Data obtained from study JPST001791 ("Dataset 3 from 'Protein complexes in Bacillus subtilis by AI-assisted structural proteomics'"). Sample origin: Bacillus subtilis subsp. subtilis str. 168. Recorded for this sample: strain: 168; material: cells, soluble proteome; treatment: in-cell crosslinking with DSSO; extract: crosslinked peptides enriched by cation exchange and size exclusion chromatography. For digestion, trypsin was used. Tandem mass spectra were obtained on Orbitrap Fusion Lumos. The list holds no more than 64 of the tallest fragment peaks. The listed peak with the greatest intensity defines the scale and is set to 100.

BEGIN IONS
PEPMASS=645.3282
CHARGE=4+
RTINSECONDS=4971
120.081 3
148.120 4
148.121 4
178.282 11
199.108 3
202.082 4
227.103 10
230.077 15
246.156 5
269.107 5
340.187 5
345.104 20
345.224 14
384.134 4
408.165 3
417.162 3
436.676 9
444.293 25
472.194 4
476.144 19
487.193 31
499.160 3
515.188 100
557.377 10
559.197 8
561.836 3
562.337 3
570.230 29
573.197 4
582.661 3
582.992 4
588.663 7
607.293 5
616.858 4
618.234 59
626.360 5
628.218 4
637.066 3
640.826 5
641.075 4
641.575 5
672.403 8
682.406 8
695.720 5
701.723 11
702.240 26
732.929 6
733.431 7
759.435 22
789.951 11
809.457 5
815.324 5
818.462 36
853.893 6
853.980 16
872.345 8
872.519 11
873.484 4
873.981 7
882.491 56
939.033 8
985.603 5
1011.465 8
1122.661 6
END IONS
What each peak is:
* 246.16 = y2 +AR
* 345.22 = y3 +V
* 444.29 = y4 +V
* 557.38 = y5 +I
* 672.40 = y6 +D
* 759.44 = y7 +S
* 872.52 = y8 +L
* 985.60 = y9 +L
* 1122.66 = y10 +H
* 561.84 = y10++
* 682.41 = y12++ +LQ
* 732.93 = y13++ +T
* 789.95 = y14++ +N
* 818.46 = y15++ +G
* 853.98 = y16++ +A
* 882.49 = y17++ +G
* 588.66 = y17+++
* 939.03 = y18++ +I
* 626.36 = y18+++
* 701.72 = y20+++ +PE
* 230.08 = b2 +ND
* 345.10 = b3 +D
* 476.14 = b4 +M
* 573.20 = b5 +P
* 702.24 = b6 +E
* 815.32 = b7 +I
* 872.35 = b8 +G
* 853.89 = b16++
* 1011.47 = b19++ +LSD
* 616.86 = y11-H2O++
* 809.46 = y15-H2O++
* 873.48 = y17-H2O++
* 873.98 = y17-NH3++
* 202.08 = a2
* 640.83 = prec-H2O++++
* 641.08 = prec-NH3++++
* 199.11 = internal-PE-CO
* 227.10 = internal-PE
* 340.19 = internal-PEI
* 562.34 = y10++ isotope
* 733.43 = y13++ isotope
Rank 1: NDDMPEIGAGNTLQHLLSDIVVAR
Confidence: 0.99
Not ruled out: nothing close
Mods: none
Elemental formula: C109H180N32O38S
Monoisotopic mass: 2577.2857 Da
Cleavages seen: 20 of 23
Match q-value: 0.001
From protein: Inosose dehydratase (iolE, P42416)
Location: 17-40
Species: Bacillus subtilis
Precursor neutral mass: 2577.284 Da
Order taken from the database: N1-D2, L13-Q14, A23-R24